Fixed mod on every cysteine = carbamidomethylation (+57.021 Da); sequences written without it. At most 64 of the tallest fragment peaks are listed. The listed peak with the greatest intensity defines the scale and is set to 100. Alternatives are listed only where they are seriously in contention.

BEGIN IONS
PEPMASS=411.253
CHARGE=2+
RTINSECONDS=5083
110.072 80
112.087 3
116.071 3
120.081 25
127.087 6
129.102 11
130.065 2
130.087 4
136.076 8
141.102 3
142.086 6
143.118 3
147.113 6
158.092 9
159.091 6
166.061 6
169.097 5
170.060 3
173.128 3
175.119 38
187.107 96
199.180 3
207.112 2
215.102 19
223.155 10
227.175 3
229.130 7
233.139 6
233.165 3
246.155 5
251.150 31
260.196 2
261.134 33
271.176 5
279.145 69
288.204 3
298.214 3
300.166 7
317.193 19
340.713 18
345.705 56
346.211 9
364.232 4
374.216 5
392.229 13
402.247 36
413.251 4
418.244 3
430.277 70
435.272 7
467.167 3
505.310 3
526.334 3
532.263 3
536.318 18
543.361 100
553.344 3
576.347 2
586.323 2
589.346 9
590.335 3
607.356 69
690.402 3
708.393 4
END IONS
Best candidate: [Formyl]-IHLLAAR
Probability correct: 85%
Modifications: formylation on the N-terminus
Calculated monoisotopic mass: 820.4919 Da
Matched intensity: 58%
Bonds covered: 6 of 6
Protein: Extended synaptotagmin-1 (Esyt1, Q3U7R1)
Location: 323-329
Organism: Mus musculus
Measured neutral mass: 820.491 Da
Explained peaks: y1 at 175.119; y2 at 246.155; y3 at 317.193; y4 at 430.277; y5 at 543.361; y6 2+ at 340.713; b1 at 142.086; b2 at 279.145; b3 at 392.229; b4 at 505.310; b5 at 576.347; y1-NH3 at 158.092; y2-NH3 at 229.130; y3-NH3 at 300.166; y4-NH3 at 413.251; y5-NH3 at 526.334; b2-H2O at 261.134; b3-H2O at 374.216; a2 at 251.150; a3 at 364.232; precursor-H2O 2+ at 402.247; internal LL-CO at 199.180; internal LL at 227.175; internal LLA at 298.214; internal HLLA at 435.272; imm H at 110.072; imm R-NH3 at 112.087

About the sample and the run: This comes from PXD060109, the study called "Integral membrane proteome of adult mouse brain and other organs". Organism of origin: Mus musculus. The sample: genotype: wild type; material: spleen; extract: integral membrane fraction (carbonate-extracted); time: adult. The peptides result from digestion with trypsin.